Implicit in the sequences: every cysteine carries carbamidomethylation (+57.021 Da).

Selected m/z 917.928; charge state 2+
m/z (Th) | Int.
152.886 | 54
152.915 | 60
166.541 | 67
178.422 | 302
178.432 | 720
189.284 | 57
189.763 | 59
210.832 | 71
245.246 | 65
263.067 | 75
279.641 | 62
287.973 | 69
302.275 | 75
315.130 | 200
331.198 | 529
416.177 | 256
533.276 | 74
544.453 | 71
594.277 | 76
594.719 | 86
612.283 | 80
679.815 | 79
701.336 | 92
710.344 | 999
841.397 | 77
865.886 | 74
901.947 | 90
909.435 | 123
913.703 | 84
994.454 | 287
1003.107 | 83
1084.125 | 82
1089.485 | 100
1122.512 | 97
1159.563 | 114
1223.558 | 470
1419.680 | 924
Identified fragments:
331.198 → y3
994.454 → y9
1122.512 → y10
1223.558 → y11
612.283 → y11(2+)
1419.680 → y13
710.344 → y13(2+)
315.130 → b3
416.177 → b4
1159.563 → y11-CH4SO
701.336 → y13-H2O(2+)
Assignment: (carb)-VDGTPVTQGM(ox)ETTQPSK (35%); alternatively none of these (65%)
Precursor neutral mass: 1833.841 Da

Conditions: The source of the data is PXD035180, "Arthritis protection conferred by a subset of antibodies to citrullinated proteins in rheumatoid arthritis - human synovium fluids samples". The sample under study is from Homo sapiens. The peptides result from digestion with trypsin. Spectra were recorded on Orbitrap Fusion Lumos using HCD fragmentation.